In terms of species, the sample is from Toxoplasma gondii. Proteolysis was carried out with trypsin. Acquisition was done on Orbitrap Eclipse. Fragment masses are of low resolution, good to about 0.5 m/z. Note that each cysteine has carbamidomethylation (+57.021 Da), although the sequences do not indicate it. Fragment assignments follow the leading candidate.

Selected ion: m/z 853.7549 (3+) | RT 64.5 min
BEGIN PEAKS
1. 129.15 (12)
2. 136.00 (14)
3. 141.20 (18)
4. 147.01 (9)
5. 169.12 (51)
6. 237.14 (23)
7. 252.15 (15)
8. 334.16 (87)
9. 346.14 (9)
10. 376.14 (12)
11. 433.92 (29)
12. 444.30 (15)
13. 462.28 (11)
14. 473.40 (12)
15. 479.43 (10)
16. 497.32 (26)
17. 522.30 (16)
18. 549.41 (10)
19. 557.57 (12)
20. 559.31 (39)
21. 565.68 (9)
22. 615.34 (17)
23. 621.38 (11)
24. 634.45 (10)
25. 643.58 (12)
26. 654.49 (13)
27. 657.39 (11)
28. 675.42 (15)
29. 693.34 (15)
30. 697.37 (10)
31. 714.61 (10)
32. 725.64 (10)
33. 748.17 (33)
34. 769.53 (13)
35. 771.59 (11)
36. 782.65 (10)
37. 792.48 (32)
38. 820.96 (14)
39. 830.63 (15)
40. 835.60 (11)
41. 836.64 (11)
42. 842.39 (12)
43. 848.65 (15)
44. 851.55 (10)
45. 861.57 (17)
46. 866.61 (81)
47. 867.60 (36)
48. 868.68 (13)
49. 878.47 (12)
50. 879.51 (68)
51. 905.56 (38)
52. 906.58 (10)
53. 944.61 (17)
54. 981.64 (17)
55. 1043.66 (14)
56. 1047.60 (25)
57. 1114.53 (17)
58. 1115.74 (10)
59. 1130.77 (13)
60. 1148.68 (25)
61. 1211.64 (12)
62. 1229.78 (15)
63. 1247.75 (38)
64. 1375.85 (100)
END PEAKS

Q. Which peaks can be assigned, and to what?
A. 147.01 y1 +K; 462.28 y4 +SEV; 559.31 y5 +P; 769.53 y7 +PL; 866.61 y8 +P; 433.92 y8^2; 981.64 y9 +D; 1211.64 y11 +TE; 675.42 b6; 1043.66 b10; 522.30 b10^2; 725.64 b14^2; 129.15 y1-H2O; 444.30 y4-H2O; 654.49 y6-H2O; 848.65 y8-H2O; 657.39 b6-H2O; 1148.68 b22-H2O^2; 714.61 y13-H2O^2 or y20^3; 944.61 b9 or b18^2; 1114.53 b11 or y21^2; 136.00 immonium Y; 867.60 y8 13C

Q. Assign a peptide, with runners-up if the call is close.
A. DDTSKQPTAVAYATEDPPLPSEVK
Confidence: 99%

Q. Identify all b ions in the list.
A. b6, b10 and b14.